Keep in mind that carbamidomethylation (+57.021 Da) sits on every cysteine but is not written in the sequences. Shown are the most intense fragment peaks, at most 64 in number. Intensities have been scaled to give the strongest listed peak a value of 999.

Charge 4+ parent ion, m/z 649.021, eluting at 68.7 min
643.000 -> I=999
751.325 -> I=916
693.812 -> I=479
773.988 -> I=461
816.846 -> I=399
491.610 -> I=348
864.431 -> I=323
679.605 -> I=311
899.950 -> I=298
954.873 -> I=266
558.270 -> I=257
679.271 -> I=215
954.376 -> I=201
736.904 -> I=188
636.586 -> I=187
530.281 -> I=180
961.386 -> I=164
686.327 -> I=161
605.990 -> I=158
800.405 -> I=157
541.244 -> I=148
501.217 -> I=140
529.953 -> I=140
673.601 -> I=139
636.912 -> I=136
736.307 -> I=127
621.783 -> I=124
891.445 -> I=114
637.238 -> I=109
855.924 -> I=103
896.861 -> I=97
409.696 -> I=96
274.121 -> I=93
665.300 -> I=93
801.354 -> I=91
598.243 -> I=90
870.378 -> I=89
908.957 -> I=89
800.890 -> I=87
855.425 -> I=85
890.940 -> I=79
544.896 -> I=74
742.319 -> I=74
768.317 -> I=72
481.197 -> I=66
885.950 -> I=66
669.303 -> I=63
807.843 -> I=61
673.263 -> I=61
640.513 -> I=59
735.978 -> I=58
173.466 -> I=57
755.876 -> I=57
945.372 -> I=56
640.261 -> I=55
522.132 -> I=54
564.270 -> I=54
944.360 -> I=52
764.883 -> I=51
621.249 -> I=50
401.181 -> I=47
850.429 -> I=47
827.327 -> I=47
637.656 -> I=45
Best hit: LCNGIQDCMDGSDEGAHCRELR
Conf.: near certain, 99%
Close rivals: n/a
Chemical formula: C99H161N35O39S4 | Calculated mass: 2592.0574 Da | Share of listed intensity explained: 55% | Bond coverage: 12 of 21 | From protein: Prolow-density lipoprotein receptor-related protein 1 (Lrp1, Q91ZX7) | Position in protein: 92-113 | Protein's organism: Mus musculus | Precursor neutral mass: 2592.055 Da
Peaks accounted for: 274.121 -> b2; 501.217 -> y13+++; 522.132 -> int DCMD; 541.244 -> b5-NH3; 544.896 -> y14+++; 558.270 -> b5; 564.270 -> y9++; 598.243 -> y15+++; 621.783 -> y10++; 636.586 -> y16+++; 665.300 -> y11++; 669.303 -> b6-NH3; 679.271 -> y17+++; 679.605 -> y17+++ M+1; 686.327 -> b6; 693.812 -> y12++; 735.978 -> y19+++; 736.307 -> y19+++ M+1; 742.319 -> y13-H2O++; 751.325 -> y13++; 773.988 -> y20+++; 801.354 -> b7; 807.843 -> y14-H2O++; 816.846 -> y14++; 827.327 -> y21+++; 896.861 -> y15++; 944.360 -> b8-NH3; 945.372 -> y16-H2O++; 954.376 -> y16++; 954.873 -> y16++ M+1; 961.386 -> b8

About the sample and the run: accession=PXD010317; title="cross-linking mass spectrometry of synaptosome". Source species: Mus musculus. Cross-linking mass spectrometry with the MS-cleavable cross-linker DSSO was used to map protein-protein interactions and complex architecture in synaptosome and microsome fractions from mouse hippocampus and cerebellum. Each preparation was fractionated by strong cation exchange and the later, higher-charged fractions were analysed by LC-MS. Synaptosomes/microsomes isolated by sucrose-gradient centrifugation, cross-linked with 1 mM DSSO, reduced, alkylated, Lys-C/trypsin digested, SCX fractionated; C18 reversed-phase LC on Orbitrap with CID-MS2-MS3-ETD-MS2 acquisition. Sample conditions: run type: fraction series; strain: C57BL/6; material: hippocampus; extract: synaptosome fraction; treatment: DSSO cross-linking; fraction: SCX fraction 18. Proteolysis: trypsin. The mass spectrometer used was LTQ Orbitrap Elite, with CID as the fragmentation method.